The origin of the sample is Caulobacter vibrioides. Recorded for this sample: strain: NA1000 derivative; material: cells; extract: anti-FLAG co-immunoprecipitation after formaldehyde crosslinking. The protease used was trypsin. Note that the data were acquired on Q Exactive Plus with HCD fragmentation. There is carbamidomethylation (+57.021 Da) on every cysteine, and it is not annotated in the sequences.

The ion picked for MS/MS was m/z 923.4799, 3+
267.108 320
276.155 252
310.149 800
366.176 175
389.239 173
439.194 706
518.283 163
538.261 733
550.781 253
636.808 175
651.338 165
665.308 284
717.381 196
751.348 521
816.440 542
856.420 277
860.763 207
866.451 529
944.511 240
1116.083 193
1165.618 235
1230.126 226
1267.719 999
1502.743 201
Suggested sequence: TAHEVLAELGHNNDPLLQVAQELEK (very high)
Modifications: none | Formula: C120H194N34O41 | Monoisotopic mass: 2767.4141 Da | Precursor mass error: +1.4 ppm | Cleavages seen: 13 of 24 | Source protein: Citrate synthase (CCNA_01983, A0A0H3C985) | Position in protein: 319-343 | Species: Caulobacter vibrioides | Neutral mass: 2767.418 Da | Residues whose order the peaks leave open: T1-H3, A7-N12, N13-D14, P15-L16, A20-Q21, E24-K25
Peak identities:
mz,ion
267.108,int. HE
276.155,y(2)+
310.149,b(3)+
366.176,int. HEV
389.239,y(3)+
439.194,b(4)+
518.283,y(4)+
538.261,b(5)+
636.808,b(12)++
651.338,b(6)+
717.381,y(6)+
751.348,b(14)++
816.440,y(7)+
856.420,b(16)++
944.511,y(8)+
1116.083,y(20)++
1165.618,y(21)++
1230.126,y(22)++
1267.719,y(11)+